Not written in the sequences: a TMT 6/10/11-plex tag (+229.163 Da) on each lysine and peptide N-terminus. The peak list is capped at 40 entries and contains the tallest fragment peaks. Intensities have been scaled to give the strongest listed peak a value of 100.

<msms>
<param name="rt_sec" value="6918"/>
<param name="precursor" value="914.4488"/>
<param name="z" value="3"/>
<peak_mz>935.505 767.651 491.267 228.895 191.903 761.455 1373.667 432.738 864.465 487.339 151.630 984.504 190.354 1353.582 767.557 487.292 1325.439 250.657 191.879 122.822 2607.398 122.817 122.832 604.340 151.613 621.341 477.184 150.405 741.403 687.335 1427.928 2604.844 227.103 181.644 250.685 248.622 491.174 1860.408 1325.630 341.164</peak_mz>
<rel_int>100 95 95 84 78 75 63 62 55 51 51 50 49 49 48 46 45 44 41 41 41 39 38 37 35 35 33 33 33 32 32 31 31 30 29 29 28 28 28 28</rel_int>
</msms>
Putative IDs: {"LYDSVGAMTNSPEYGWHTTNLR": "90%"}
Elemental formula: C118[13C]4H182N31[15N]O38S
Monoisotopic mass: 2740.3118 Da
Precursor mass error: +4.7 ppm
Matched intensity: 22%
Residues the ladder does not order: L1-D3, S4-G6, M8-S11, P12-Y14, G15-W16, T18-R22
Peak identities: [(604.340, "y5"), (621.341, "b3"), (687.335, "y11++"), (741.403, "y6"), (864.465, "b6"), (935.505, "b7"), (984.504, "y8"), (1373.667, "y11")]

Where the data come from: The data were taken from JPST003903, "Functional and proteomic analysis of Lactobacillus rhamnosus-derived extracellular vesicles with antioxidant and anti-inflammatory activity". Material from Lacticaseibacillus rhamnosus was analysed. Sample details: strain: BS-Pro-8 (KCTC 15876BP); material: bacterial vesicles (extracellular vesicles and cell-derived vesicles, pooled); method: TMT 6-plex, nano-LC C18, Orbitrap Exploris 480; tmt channels: extracellular vesicles and cell-derived vesicles. For digestion, trypsin was used. Precursors were fragmented using HCD.